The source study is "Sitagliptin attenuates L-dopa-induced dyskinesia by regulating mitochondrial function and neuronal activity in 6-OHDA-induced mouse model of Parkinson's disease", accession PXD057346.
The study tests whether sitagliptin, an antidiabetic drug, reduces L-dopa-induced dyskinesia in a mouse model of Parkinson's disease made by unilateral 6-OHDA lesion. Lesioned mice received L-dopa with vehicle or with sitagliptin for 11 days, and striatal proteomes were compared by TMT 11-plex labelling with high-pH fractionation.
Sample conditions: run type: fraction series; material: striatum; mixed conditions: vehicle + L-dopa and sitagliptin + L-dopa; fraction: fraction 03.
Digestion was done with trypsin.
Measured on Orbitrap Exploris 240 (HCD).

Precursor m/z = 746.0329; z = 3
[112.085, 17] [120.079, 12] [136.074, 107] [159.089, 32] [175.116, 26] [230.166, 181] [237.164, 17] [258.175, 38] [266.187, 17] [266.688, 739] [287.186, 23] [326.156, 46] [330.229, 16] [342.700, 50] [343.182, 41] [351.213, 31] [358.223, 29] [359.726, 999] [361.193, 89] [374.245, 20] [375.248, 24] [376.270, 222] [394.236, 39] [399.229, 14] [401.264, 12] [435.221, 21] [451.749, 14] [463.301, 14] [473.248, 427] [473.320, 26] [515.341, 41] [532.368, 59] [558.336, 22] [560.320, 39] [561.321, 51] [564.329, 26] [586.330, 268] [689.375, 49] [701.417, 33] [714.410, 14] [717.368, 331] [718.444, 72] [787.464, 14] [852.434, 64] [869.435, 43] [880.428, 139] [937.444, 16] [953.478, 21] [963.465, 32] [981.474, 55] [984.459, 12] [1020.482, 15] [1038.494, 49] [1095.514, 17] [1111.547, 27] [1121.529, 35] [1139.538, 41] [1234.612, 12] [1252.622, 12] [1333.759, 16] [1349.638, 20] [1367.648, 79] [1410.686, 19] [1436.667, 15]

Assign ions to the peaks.
mz,ion
376.270,y1
532.368,y2
266.688,y2++
718.444,y3
359.726,y3++
869.435,y4
435.221,y4++
984.459,y5
287.186,b1
358.223,b2
473.248,b3
586.330,b4
717.368,b5
880.428,b6
981.474,b7
1038.494,b8
1139.538,b9
1252.622,b10
1367.648,b11
515.341,y2-NH3
258.175,y2-NH3++
701.417,y3-NH3
351.213,y3-NH3++
963.465,b7-H2O
1020.482,b8-H2O
1121.529,b9-H2O
1234.612,b10-H2O
1349.638,b11-H2O
330.229,a2
558.336,a4
689.375,a5
852.434,a6
953.478,a7
1111.547,a9
343.182,internal WR
112.085,imm. R-NH3
136.074,imm. Y
159.089,imm. W
230.166,tag ion

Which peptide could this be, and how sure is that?
[TMT6plex]-GADIMYTGTLDC[Trioxidation]WRK[TMT6plex]
Confidence: 90%